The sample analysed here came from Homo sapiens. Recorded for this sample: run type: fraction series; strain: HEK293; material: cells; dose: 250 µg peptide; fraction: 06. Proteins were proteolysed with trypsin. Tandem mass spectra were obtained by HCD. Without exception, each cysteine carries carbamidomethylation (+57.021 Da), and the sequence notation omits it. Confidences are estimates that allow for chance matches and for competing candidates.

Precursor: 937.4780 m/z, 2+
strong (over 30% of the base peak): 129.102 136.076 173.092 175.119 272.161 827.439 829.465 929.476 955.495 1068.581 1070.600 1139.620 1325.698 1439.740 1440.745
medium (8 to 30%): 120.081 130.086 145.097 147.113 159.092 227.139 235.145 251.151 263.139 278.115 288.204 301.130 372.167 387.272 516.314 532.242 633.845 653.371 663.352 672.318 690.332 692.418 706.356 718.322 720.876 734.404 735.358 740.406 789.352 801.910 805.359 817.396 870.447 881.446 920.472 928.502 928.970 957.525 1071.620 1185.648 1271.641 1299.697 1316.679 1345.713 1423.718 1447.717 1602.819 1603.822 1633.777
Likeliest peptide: TAVYNWALQSSHEVIR, 0.99
Modified residues: none
Chemical formula: C84H128N24O25
Bonds covered: 14 of 15
From protein: Serine/threonine-protein kinase ATR (ATR, Q13535)
Taxon: Homo sapiens
Neutral mass: 1872.941 Da
Order taken from the database: T1-A2
Annotation:
- imm Y, 136.08
- a2, 145.10
- imm W, 159.09
- b2, 173.09
- y1, 175.12
- internal VY-CO, 235.15
- internal VY, 263.14
- b3, 272.16
- internal YN, 278.12
- y2, 288.20
- internal NW, 301.13
- internal NWA, 372.17
- y3, 387.27
- y4, 516.31
- b5-NH3, 532.24
- y5, 653.37
- y11 2+, 663.35
- b6-NH3, 718.32
- y6, 740.41
- b7-NH3, 789.35
- y13 2+, 801.91
- y7, 827.44
- prec-NH3 2+, 928.97
- prec-NH3 2+ isotope, 929.48
- y8, 955.50
- y9, 1068.58
- y10, 1139.62
- y11, 1325.70
- y12, 1439.74
- y12 isotope, 1440.75
Looks chimeric with: LKGEMMDLQHGSLFLR, charge 2, m/z 937.98; its peaks: b6 690.33, b7 805.36, y7 829.47, y8 957.53, y11 1316.68, y12 1447.72, y14 1633.78